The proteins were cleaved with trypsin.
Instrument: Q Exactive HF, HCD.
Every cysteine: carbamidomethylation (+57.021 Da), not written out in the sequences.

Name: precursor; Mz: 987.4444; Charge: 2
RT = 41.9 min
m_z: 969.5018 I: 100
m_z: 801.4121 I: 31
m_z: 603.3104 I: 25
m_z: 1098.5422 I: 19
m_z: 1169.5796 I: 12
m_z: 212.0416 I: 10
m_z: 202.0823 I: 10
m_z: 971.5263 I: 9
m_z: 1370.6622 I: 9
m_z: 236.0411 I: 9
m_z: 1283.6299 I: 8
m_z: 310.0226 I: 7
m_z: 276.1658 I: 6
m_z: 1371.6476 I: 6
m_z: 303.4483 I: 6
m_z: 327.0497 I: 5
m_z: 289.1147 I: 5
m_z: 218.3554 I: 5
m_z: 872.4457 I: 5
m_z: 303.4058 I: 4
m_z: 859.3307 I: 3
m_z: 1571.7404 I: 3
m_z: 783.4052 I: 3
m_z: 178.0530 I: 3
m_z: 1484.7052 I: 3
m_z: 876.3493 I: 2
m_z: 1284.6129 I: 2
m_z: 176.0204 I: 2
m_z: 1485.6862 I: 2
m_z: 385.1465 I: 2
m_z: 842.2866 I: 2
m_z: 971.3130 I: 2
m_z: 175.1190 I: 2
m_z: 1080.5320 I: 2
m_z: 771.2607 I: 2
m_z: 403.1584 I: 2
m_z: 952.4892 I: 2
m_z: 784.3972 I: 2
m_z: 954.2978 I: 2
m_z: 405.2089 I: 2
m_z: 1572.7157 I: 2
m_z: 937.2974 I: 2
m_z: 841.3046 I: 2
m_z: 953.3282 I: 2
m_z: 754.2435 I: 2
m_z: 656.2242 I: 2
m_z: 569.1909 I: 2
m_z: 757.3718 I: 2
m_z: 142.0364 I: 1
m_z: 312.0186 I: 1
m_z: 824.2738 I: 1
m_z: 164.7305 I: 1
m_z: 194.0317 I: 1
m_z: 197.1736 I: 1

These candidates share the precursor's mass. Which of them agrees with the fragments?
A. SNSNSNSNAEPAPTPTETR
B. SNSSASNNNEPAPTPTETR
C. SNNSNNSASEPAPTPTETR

Choice A, SNSNSNSNAEPAPTPTETR. Counting the matched b and y ions gives 17 for A, 11 for B and 12 for C.

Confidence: very strong, 99%
Peak assignments:
175.1190: y1
276.1658: y2
405.2089: y3
603.3104: y5
801.4121: y7
872.4457: y8
969.5018: y9
1098.5422: y10
1169.5796: y11
1283.6299: y12
1370.6622: y13
1484.7052: y14
1571.7404: y15
202.0823: b2
289.1147: b3
403.1584: b4
876.3493: b9
783.4052: y7-H2O
1080.5320: y10-H2O
385.1465: b4-H2O
859.3307: b9-NH3